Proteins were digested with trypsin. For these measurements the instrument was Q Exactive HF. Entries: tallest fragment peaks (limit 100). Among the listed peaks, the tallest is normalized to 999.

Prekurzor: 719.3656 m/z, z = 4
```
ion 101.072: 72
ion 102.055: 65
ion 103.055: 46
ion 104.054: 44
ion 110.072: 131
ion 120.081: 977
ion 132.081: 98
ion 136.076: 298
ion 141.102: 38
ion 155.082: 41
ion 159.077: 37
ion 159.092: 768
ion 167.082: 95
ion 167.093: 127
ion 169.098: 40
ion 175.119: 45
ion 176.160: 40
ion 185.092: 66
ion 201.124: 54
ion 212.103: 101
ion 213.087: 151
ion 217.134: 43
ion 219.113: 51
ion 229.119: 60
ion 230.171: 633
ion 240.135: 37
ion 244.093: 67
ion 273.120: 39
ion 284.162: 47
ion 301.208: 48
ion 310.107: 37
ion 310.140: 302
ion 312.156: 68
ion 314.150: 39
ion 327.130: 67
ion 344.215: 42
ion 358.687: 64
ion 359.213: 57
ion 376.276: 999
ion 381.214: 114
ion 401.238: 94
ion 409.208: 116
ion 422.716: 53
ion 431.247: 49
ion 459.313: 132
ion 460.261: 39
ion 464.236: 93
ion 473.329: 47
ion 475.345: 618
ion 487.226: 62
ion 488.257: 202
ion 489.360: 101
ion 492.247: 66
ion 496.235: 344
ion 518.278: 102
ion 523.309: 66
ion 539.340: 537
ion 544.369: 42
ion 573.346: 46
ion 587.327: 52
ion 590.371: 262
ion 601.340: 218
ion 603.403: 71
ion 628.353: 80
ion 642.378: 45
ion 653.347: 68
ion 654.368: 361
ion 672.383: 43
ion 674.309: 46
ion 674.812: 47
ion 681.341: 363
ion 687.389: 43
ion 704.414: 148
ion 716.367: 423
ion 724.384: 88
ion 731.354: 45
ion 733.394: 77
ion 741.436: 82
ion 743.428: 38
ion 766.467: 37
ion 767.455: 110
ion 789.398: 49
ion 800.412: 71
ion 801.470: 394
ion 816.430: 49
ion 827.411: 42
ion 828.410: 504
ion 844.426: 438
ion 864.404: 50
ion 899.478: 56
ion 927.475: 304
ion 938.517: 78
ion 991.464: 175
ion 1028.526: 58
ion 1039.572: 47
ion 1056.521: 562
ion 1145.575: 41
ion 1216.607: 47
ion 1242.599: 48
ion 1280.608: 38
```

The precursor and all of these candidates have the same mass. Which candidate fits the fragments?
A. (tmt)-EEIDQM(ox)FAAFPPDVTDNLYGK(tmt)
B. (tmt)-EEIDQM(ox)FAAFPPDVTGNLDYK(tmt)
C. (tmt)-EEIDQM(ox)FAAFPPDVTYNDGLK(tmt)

Answer B: (tmt)-EEIDQM(ox)FAAFPPDVTGNLDYK(tmt).

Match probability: 0.99
Explained peaks: 376.276 y1; 120.081 imm F; 230.171 intact tag; 539.340 y2; 844.426 b5; 716.367 b4; 654.368 y3; 310.140 internal PPD; 136.076 imm Y; 601.340 b3; 488.257 b2; 991.464 b6; 409.208 internal PPDV; 767.455 y4; 724.384 y11 2+; 938.517 y6; 101.072 imm Q; 312.156 internal PDV; 102.055 imm E; 359.213 b1; 816.430 a5; 1039.572 y7; 1216.607 b9-CH4SO; 573.346 a3; 104.054 imm M; 1145.575 b8-CH4SO; 460.261 a2; 273.120 internal TGN; 1280.608 b9